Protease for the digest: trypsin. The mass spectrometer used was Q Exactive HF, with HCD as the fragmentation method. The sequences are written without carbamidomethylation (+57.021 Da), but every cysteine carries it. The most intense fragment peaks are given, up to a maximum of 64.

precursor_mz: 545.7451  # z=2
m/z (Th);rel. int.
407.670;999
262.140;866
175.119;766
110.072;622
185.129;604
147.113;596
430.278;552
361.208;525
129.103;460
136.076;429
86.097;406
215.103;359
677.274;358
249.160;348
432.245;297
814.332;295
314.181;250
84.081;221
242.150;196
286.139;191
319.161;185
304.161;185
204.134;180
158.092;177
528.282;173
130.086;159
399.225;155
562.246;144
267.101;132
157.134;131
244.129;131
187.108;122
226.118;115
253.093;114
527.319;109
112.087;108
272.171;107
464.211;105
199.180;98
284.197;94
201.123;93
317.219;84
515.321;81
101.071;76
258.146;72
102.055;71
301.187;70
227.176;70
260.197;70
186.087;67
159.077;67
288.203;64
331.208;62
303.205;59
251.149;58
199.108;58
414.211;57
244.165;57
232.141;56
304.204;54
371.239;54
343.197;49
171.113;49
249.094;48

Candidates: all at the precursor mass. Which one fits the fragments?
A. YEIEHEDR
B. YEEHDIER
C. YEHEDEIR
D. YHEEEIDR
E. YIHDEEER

YIHDEEER, option E.

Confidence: firm
Interpreted peaks: 175.119 is y1, 304.161 is y2, 562.246 is y4, 677.274 is y5, 814.332 is y6, 407.670 is y6^2, 464.211 is y7^2, 414.211 is b3, 158.092 is y1-NH3, 249.160 is a2, 86.097 is imm L/I, 102.055 is imm E, 110.072 is imm H, 112.087 is imm R-NH3, 136.076 is imm Y